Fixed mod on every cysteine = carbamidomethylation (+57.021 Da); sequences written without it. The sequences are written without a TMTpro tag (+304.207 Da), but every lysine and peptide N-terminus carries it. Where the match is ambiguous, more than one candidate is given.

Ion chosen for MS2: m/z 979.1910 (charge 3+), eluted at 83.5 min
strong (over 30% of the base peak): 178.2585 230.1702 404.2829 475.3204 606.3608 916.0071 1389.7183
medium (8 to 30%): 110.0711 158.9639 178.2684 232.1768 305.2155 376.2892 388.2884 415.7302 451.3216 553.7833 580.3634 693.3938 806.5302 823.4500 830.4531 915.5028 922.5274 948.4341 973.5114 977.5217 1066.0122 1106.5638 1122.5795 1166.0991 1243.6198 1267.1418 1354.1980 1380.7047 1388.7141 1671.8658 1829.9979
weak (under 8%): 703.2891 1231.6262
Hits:
1. VAMSHFEPSEYIRYDLLEK (prob. 99%)
Mods: only the fixed ones
Molecular formula: C122[13C]14H209N27[15N]4O38S
Share of listed intensity explained: 50%
Cleavages seen: 10 of 18
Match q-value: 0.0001
Neutral mass: 2934.551 Da
Order not shown by the fragments: P8-D15
Fragment assignments: 110.07 (immonium H), 305.22 (whole tag), 376.29 (a1), 404.28 (b1), 415.73 (b5 2+), 451.32 (y1), 475.32 (b2), 553.78 (b7 2+), 580.36 (y2), 606.36 (b3), 693.39 (b4), 806.53 (y4), 830.45 (b5), 915.50 (y12 2+), 916.01 (y12 2+ isotope), 973.51 (parent-NH3 3+), 977.52 (b6), 1106.56 (b7), 1830.00 (y12)

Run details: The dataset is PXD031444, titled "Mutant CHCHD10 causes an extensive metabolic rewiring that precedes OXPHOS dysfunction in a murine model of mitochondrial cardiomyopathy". Sampled organism(s): Mus musculus. Digestion protease: trypsin. Instrument used: Orbitrap Fusion Lumos. Fragmentation used: HCD.